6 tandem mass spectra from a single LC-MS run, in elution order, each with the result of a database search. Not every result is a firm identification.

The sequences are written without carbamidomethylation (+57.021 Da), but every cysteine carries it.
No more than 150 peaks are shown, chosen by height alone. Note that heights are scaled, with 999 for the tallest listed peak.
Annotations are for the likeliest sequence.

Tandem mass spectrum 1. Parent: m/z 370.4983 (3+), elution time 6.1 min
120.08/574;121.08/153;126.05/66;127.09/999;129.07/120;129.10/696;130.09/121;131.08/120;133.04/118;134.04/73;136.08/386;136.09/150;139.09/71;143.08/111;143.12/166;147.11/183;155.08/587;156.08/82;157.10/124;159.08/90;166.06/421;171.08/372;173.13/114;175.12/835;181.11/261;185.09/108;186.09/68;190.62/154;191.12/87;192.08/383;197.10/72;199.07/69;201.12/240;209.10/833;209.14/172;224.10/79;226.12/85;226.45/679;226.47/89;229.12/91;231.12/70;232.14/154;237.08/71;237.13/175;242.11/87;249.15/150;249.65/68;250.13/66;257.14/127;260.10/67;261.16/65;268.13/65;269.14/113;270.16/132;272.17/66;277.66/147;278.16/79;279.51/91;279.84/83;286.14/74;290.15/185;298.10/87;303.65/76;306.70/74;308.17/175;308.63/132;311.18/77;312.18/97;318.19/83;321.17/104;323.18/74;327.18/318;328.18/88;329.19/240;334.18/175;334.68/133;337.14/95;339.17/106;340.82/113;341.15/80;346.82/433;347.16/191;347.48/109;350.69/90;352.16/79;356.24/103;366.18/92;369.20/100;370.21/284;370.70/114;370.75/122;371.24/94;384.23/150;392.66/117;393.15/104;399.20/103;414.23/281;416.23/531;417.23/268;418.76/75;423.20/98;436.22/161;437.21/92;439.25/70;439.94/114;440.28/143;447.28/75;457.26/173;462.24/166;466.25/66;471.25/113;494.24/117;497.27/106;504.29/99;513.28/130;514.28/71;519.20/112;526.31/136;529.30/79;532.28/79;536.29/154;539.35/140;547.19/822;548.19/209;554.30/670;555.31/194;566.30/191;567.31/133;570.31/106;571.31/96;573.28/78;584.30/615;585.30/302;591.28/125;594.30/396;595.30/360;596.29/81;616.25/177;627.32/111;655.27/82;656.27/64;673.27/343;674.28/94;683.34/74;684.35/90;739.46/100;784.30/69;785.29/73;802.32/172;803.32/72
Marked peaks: 175.12 (y1 +R); 290.15 (y2 +D); 519.20 (y4 +S[Dehydrated]C); 260.10 (y4++); 616.25 (y5 +P); 308.63 (y5++); 673.27 (y6 +G); 337.14 (y6++); 802.32 (y7 +E); 346.82 (y9+++ +HV); 209.10 (b2 +AH); 308.17 (b3 +V); 437.21 (b4 +E); 494.24 (b5 +G); 591.28 (b6 +P); 655.27 (y6-H2O); 784.30 (y7-H2O); 785.29 (y7-NH3); 392.66 (y7-H2O++); 393.15 (y7-NH3++); 573.28 (b6-H2O); 181.11 (a2); 133.04 (immonium C(cam)); 656.27 (y6-H2O iso1); 674.28 (y6 iso1); 803.32 (y7 iso1)
Proposed peptide: AHVEGPS[Dehydrated]CDR [good, 85%]; or AHVEGPSCD[Dehydrated]R [speculative, 5%]
Too few site-determining ions to place the modification firmly.
Modifications: dehydration on S7
Calculated monoisotopic mass: 1108.4720 Da
Cleavages seen: 8 of 9
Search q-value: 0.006
Protein: Laminin subunit alpha-5 (LAMA5, O15230)
Organism: Homo sapiens
Measured neutral mass: 1108.473 Da

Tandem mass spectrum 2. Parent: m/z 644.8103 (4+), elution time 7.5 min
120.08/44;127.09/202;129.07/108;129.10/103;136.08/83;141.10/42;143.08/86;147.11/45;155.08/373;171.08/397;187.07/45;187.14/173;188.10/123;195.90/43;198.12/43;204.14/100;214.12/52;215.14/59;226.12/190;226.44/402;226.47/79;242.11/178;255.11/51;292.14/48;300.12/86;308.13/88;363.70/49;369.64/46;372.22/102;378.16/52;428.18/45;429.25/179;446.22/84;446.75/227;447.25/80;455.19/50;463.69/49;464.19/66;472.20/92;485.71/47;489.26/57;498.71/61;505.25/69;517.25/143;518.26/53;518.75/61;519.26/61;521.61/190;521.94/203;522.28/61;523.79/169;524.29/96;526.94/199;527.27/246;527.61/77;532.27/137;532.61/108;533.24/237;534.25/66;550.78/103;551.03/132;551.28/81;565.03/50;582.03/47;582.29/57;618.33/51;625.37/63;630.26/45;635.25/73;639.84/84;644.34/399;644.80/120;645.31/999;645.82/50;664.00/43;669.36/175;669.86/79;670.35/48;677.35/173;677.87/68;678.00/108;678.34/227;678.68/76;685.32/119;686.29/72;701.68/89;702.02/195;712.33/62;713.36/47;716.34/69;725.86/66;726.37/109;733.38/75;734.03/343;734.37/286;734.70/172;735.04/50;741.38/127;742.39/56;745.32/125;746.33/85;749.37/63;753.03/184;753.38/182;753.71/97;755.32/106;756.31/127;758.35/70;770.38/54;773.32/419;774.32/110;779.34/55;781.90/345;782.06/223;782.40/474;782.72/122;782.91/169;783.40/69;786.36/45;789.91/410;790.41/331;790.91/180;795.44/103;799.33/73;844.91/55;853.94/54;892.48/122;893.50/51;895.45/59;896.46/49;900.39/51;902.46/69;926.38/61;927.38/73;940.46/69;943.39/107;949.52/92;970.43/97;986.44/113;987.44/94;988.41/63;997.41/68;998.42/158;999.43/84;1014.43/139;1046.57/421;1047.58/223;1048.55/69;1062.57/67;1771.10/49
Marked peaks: 147.11 (y1 +K); 204.14 (y2 +G); 372.22 (y4 +PA); 429.25 (y5 +G); 625.37 (y7 +PV); 795.44 (y9 +P[Oxidation]G); 892.48 (y10 +P); 446.75 (y10++); 949.52 (y11 +G); 1046.57 (y12 +P); 523.79 (y12++); 677.35 (y15++ +P[Oxidation]GH); 741.38 (y17++ +GA); 789.91 (y18++ +P); 526.94 (y18+++); 853.94 (y20++ +GA); 902.46 (y21++ +P); 686.29 (b7); 773.32 (b8 +S); 927.38 (b10 +PG); 464.19 (b10++); 998.42 (b11 +A); 129.10 (y1-H2O); 755.32 (b8-H2O); 378.16 (b8-H2O++); 455.19 (b10-H2O++); 745.32 (a8); 970.43 (a11); 226.12 (int. PGA); 242.11 (int. GSP); 292.14 (int. GHP); 308.13 (int. P[Oxidation]GH); 519.26 (int. PGPP[Oxidation]GP); 533.24 (int. PGAP[Oxidation]GH); 524.29 (y12++ iso1); 527.27 (y18+++ iso1); 527.61 (y18+++ iso2); 534.25 (int. PGAP[Oxidation]GH iso1); 746.33 (a8 iso1); 774.32 (b8 iso1); 790.41 (y18++ iso1); 790.91 (y18++ iso2); 999.43 (b11 iso1); 1047.58 (y12 iso1)
Proposed peptide: GDRGENGSPGAPGAP[Oxidation]GHPGPP[Oxidation]GPVGPAGK [speculative, 35%]; or GDRGENGSPGAP[Oxidation]GAPGHPGPP[Oxidation]GPVGPAGK [speculative, 20%]; or GDRGENGSP[Oxidation]GAPGAPGHPGPP[Oxidation]GPVGPAGK [speculative, 15%]
Too few site-determining ions to place the modification firmly.
Measured neutral mass: 2575.212 Da

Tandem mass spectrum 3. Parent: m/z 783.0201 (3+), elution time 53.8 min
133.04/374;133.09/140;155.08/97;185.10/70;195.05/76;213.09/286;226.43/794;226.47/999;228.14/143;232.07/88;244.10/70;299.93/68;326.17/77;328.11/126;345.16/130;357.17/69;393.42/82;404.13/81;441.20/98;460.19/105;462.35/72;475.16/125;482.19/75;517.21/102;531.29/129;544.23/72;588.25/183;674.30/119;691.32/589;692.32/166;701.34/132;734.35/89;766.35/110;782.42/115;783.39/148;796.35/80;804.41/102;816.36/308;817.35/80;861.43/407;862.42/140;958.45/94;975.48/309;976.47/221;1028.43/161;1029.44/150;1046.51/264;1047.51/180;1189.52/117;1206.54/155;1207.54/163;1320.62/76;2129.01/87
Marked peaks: 531.29 (y4); 691.32 (y5 +C); 804.41 (y6 +I); 861.43 (y7 +G); 975.48 (y8 +N); 1046.51 (y9 +A); 1206.54 (y10 +C); 766.35 (y13++ +PDI); 228.14 (b2 +IN); 357.17 (b3 +E); 517.21 (b4 +C); 588.25 (b5 +A); 701.34 (b6 +L); 816.36 (b7 +D); 1028.43 (b9 +PD); 674.30 (y5-NH3); 958.45 (y8-NH3); 1189.52 (y10-NH3); 213.09 (int. DP); 232.07 (int. CA); 244.10 (int. NE); 326.17 (int. LDP); 345.16 (int. CAL); 404.13 (int. NEC); 441.20 (int. LDPD); 460.19 (int. CALD); 475.16 (int. NECA); 133.04 (immonium C(cam)); 692.32 (y5 iso1); 1029.44 (b9 iso1); 1047.51 (y9 iso1); 1207.54 (y10 iso1)
Proposed peptide: INECALDPDICANGICENLR [firm, 99%]
Modifications: only the fixed ones
Calculated monoisotopic mass: 2346.0403 Da
Cleavages seen: 14 of 19
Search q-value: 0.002
Protein: Fibrillin-2 (FBN2, P35556)
Organism: Homo sapiens
Measured neutral mass: 2346.038 Da
Cleavage: one end was not made by the enzyme

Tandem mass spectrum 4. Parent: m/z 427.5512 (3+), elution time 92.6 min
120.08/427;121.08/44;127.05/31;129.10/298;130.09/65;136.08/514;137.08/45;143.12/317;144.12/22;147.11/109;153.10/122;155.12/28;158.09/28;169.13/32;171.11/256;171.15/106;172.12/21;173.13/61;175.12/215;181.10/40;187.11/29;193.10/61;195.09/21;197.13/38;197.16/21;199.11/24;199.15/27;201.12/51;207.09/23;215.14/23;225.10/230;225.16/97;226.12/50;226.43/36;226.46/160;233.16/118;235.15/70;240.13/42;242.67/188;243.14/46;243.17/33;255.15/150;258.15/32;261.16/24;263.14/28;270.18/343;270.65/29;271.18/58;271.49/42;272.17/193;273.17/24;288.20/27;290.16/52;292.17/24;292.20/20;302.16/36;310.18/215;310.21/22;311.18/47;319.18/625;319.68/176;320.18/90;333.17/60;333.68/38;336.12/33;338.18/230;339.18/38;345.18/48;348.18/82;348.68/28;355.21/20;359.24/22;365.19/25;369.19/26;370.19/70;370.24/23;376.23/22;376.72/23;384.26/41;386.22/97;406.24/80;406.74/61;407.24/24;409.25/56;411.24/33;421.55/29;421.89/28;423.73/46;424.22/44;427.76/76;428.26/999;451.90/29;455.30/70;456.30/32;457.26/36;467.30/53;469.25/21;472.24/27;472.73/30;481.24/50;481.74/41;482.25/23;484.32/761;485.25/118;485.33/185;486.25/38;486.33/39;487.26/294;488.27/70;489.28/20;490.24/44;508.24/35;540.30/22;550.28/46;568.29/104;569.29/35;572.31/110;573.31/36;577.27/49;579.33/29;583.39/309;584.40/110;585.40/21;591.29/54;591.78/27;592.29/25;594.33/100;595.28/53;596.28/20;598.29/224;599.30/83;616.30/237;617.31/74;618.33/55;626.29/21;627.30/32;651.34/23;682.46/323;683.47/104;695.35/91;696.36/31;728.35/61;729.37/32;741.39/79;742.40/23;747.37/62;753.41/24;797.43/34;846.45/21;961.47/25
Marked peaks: 175.12 (y1 +R); 272.17 (y2 +P); 386.22 (y3 +N); 487.26 (y4 +T); 616.30 (y5 +E); 472.24 (y8++ +FT[Dehydrated]P); 225.10 (b2 +HS); 338.18 (b3 +I); 485.25 (b4 +F); 568.29 (b5 +T[Dehydrated]); 333.17 (b6++ +P); 158.09 (y1-NH3); 255.15 (y2-NH3); 369.19 (y3-NH3); 469.25 (y4-H2O); 598.29 (y5-H2O); 695.35 (y6-H2O); 348.18 (y6-H2O++); 207.09 (b2-H2O); 550.28 (b5-H2O); 540.30 (a5); 421.55 (parent-H2O+++); 120.08 (immonium F); 121.08 (immonium F iso1); 273.17 (y2 iso1); 333.68 (b6++ iso1); 339.18 (b3 iso1); 348.68 (y6-H2O++ iso1); 486.25 (b4 iso1); 488.27 (y4 iso1); 569.29 (b5 iso1); 599.30 (y5-H2O iso1); 617.31 (y5 iso1)
Proposed peptide: HSIFT[Dehydrated]PETNPR [good, 85%]
Modifications: dehydration on T5
Calculated monoisotopic mass: 1279.6309 Da
Cleavages seen: 9 of 10
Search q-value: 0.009
Protein: Plasminogen (PLG, P00747)
Organism: Homo sapiens
Measured neutral mass: 1279.632 Da

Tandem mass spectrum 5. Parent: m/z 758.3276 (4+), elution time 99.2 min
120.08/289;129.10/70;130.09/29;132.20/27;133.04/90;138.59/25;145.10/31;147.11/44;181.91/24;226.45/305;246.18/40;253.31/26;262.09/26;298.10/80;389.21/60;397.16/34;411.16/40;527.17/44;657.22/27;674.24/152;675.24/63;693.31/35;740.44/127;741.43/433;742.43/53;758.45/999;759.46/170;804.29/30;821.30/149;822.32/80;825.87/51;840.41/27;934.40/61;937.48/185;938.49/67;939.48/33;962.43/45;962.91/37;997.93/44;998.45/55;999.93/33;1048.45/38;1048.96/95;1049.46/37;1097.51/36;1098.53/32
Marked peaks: 147.11 (y1 +K); 246.18 (y2 +V); 937.48 (y8); 1097.51 (y9 +C); 825.87 (y13++); 997.93 (y17++); 1048.45 (y18++ +T); 298.10 (b2 +CH); 527.17 (b4 +DN); 674.24 (b5 +F); 821.30 (b6 +F); 411.16 (b6++); 934.40 (b7 +L); 129.10 (y1-H2O); 130.09 (y1-NH3); 657.22 (b5-NH3); 804.29 (b6-NH3); 133.04 (a1); 120.08 (immonium F); 675.24 (b5 iso1); 938.49 (y8 iso1); 1048.96 (y18++ iso1); 1049.46 (y18++ iso2)
Proposed peptide: CHDNFFLTADGTHCQQCPSCYALVK via the M+1 peak [good, 90%]
Modifications: only the fixed ones
Calculated monoisotopic mass: 3028.2725 Da
Cleavages seen: 11 of 24
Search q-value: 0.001
Protein: Laminin subunit gamma-3 (LAMC3, Q9Y6N6)
Organism: Homo sapiens
Measured neutral mass: 3029.281 Da (M+1 peak)

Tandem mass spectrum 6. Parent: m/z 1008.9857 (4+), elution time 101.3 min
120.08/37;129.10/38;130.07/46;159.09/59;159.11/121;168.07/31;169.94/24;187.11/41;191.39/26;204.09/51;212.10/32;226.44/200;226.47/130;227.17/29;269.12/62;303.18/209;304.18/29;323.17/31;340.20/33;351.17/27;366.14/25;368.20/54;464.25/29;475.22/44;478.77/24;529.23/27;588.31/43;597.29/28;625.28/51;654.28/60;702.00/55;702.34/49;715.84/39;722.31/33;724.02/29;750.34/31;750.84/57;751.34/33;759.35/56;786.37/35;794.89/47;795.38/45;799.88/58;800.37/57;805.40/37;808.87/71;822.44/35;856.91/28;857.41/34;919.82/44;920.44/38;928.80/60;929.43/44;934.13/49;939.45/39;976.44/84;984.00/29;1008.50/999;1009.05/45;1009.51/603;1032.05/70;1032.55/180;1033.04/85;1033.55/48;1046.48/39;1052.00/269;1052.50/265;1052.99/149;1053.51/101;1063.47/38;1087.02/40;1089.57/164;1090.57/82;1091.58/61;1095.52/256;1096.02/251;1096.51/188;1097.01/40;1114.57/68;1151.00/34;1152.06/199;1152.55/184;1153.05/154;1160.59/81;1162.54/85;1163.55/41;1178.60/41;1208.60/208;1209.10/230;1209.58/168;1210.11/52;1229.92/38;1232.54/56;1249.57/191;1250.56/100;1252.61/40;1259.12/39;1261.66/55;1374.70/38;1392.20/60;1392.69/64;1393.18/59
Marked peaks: 303.18 (y2 +QR); 475.22 (y4 +GD); 588.31 (y5 +L); 368.20 (y6++ +F); 1089.57 (y9 +PEK); 1160.59 (y10 +A); 1261.66 (y11 +T); 1052.00 (y18++); 1095.52 (y19++ +S); 1152.06 (y20++ +L); 1208.60 (y21++ +L); 1392.20 (y25++); 187.11 (b2 +SV); 654.28 (b7); 976.44 (b10 +PPQ); 1162.54 (b11 +W); 1249.57 (b12 +S); 625.28 (b12++); 759.35 (b15++ +PNG); 808.87 (b16++ +V); 1087.02 (y19-NH3++); 1232.54 (b12-NH3); 722.31 (b14-NH3++); 750.34 (b15-H2O++); 750.84 (b15-NH3++); 799.88 (b16-H2O++); 800.37 (b16-NH3++); 856.91 (b17-NH3++); 159.11 (a2); 212.10 (int. PN); 227.17 (int. LL); 269.12 (int. PNG); 323.17 (int. PPQ); 120.08 (immonium F); 159.09 (immonium W); 304.18 (y2 iso1); 751.34 (b15-NH3++ iso1); 857.41 (b17-NH3++ iso1); 1052.50 (y18++ iso1); 1090.57 (y9 iso1); 1091.58 (y9 iso2); 1096.02 (y19++ iso1); 1163.55 (b11 iso1); 1209.10 (y21++ iso1); 1250.56 (b12 iso1); 1392.69 (y25++ iso1); 1393.18 (y25++ iso2)
Proposed peptide: SVGGSEHPPQWSPNGVLLSPEDEEELTAPEKFLGDQR via the M+1 peak [good, 85%]
Modifications: none
Calculated monoisotopic mass: 4030.9185 Da
Cleavages seen: 17 of 36
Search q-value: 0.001
Protein: Laminin subunit gamma-3 (LAMC3, Q9Y6N6)
Organism: Homo sapiens
Measured neutral mass: 4031.914 Da (M+1 peak)

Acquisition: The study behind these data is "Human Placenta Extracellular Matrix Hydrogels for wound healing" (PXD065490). Origin (species): Homo sapiens. Recorded for this sample: material: decellularized placental extracellular matrix. Digest: trypsin. Instrument used: Orbitrap Exploris 480.